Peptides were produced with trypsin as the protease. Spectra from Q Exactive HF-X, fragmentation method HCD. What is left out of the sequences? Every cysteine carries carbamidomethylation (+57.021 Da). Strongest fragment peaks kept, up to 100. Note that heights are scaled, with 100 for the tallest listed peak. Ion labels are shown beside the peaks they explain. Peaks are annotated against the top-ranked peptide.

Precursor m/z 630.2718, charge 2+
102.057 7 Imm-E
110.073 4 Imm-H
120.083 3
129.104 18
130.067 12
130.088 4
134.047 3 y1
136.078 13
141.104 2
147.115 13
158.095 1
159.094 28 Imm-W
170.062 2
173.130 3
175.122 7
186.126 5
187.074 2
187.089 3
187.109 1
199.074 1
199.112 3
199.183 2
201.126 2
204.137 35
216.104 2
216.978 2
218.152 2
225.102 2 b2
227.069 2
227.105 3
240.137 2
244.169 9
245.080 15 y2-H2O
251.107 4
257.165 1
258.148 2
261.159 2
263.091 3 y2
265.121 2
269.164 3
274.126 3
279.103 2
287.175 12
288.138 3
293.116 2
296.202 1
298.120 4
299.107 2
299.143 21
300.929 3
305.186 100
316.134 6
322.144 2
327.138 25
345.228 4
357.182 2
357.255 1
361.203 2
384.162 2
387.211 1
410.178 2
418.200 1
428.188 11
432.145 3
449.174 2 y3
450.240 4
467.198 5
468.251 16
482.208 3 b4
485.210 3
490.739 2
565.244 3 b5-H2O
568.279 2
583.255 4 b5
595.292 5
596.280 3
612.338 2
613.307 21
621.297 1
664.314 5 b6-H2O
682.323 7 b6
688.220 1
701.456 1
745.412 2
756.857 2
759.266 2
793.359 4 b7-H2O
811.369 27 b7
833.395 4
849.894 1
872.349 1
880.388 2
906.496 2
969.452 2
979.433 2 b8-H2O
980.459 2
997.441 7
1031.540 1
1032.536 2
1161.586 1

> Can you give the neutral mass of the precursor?
1258.529 Da [(m/z − 1.00728) × 2].

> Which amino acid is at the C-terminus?
Aspartate [D].

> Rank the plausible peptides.
HSQETVEWED (prob. 99%)